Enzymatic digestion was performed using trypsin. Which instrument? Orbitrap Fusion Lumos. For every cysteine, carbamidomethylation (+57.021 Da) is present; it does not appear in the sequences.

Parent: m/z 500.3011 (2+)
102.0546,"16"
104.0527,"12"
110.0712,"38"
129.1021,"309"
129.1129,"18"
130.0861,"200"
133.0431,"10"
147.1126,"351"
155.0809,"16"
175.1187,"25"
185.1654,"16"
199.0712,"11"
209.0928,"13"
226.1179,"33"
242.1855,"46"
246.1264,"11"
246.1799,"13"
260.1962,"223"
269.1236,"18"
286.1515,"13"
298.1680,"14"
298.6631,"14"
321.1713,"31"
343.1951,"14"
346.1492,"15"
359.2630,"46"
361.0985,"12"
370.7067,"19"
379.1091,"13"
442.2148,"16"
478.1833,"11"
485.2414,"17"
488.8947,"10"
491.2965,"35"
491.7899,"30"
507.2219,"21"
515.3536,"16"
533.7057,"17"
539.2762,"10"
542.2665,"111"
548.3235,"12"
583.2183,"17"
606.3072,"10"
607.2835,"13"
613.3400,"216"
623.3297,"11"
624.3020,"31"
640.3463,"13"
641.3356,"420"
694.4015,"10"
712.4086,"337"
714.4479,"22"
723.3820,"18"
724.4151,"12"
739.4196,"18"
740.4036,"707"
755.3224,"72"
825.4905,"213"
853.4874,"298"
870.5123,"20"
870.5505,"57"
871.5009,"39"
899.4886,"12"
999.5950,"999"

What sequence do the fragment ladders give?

Precursor neutral mass is 998.588 Da (m/z 500.3011, charge state 2+).

y ions read from the C-terminal end; the starting point is water plus a proton (19.018):
y1 147.1126: +128.0948 = K
y2 260.1962: +113.0836 = L/I
y3 359.2630: +99.0668 = V
y ion 515.3536: +156.0906 = a gap that may be R, or G + V (this step gives no order)
y ion 714.4479: +199.0943 = a gap that may be A + Q (this step gives no order)
y ion 870.5505: +156.1026 = R
MH+ minus the last y ion: 129.04 = E

b series, N-terminal end first, starting from the mass of a proton (1.007):
b2 286.1515: +285.1442 = a gap that may be E + R, or V + W (this step gives no order)
b4 485.2414: +199.0899 = a gap that may be A + Q (this step gives no order)
b5 542.2665: +57.0251 = G
b6 641.3356: +99.0691 = V
b7 740.4036: +99.0680 = V
b8 853.4874: +113.0838 = L/I
MH+ minus water minus the last b ion: 128.10 = K

Result: ER[199.0899]GVVLK, incomplete where a mass is shown. L = Leu or Ile.

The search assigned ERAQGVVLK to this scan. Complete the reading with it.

199.0899 Da is AQ, whose residues add up to 199.096.
Total: 998.587 Da calculated, 998.588 Da from the precursor.

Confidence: secure, 99%
Explained peaks: 999.5950 is parent, 740.4036 is b7, 641.3356 is b6, 147.1126 is y1, 712.4086 is a7, 129.1021 is y1-H2O, 853.4874 is b8, 260.1962 is y2, 613.3400 is a6, 825.4905 is a8, 130.0861 is y1-NH3, 542.2665 is b5, 870.5505 is y8, 359.2630 is y3, 242.1855 is y2-H2O, 491.2965 is parent-H2O++, 321.1713 is b6++, 491.7899 is parent-NH3++, 714.4479 is y7, 370.7067 is b7++, 269.1236 is b2-NH3, 129.1129 is Imm-R, 723.3820 is b7-NH3, 485.2414 is b4, 102.0546 is a1, 515.3536 is y5, 286.1515 is b2, 623.3297 is b6-H2O